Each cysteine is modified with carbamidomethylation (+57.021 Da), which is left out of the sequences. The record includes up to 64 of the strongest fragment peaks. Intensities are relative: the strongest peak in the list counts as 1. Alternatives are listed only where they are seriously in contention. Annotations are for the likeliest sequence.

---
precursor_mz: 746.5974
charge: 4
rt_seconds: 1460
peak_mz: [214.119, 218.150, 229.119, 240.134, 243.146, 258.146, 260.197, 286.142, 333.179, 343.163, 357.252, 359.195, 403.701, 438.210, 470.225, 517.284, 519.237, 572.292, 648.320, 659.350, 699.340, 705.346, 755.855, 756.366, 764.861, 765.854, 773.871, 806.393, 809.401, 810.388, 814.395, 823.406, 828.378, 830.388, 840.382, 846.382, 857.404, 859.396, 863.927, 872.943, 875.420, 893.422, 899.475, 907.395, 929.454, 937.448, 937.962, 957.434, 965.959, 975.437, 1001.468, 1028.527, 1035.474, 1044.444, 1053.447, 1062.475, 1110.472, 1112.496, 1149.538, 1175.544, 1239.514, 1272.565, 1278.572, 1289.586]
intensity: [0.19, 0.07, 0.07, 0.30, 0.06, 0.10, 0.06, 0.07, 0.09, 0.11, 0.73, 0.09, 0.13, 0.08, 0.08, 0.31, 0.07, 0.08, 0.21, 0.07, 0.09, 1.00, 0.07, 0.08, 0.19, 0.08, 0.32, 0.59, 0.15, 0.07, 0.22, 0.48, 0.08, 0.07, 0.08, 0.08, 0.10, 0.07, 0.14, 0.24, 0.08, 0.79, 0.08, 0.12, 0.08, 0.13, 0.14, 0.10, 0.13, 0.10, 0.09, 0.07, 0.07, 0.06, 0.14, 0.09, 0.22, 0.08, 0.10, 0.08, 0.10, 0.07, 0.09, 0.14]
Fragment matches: 260.197 [y2] | 357.252 [y3] | 517.284 [y4] | 648.320 [y5] | 705.346 [y6] | 806.393 [y7] | 403.701 [y7++] | 893.422 [y8] | 1053.447 [y9] | 1110.472 [y10] | 1239.514 [y11] | 258.146 [b2] | 359.195 [b3] | 846.382 [b7] | 975.437 [b8] | 1062.475 [b9] | 1175.544 [b10] | 1289.586 [b11] | 773.871 [b13++] | 823.406 [b14++] | 872.943 [b15++] | 937.448 [b16++] | 965.959 [b17++] | 875.420 [y8-H2O] | 438.210 [y8-H2O++] | 240.134 [b2-H2O] | 470.225 [b4-H2O] | 286.142 [b5-H2O++] | 699.340 [b6-H2O] | 828.378 [b7-H2O] | 957.434 [b8-H2O] | 1044.444 [b9-H2O] | 1272.565 [b11-NH3] | 764.861 [b13-H2O++] | 814.395 [b14-H2O++] | 863.927 [b15-H2O++] | 229.119 [int EV] | 243.146 [int NK]
Peptide call: EKTETQEESLNKEVVEGCSTGMCPLK
Est. probability: 99%
Not ruled out: none in contention
Modifications: only the fixed ones; Theoretical neutral mass: 2982.3620 Da

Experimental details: Recorded for this sample: organism: Plasmodium falciparum; strain: NF54; extract: streptavidin pull-down of biotinylated proteins; method: nanoLC-MS/MS Orbitrap Exploris 480 DDA positive mode. Protease: trypsin. How were the ions fragmented? By HCD.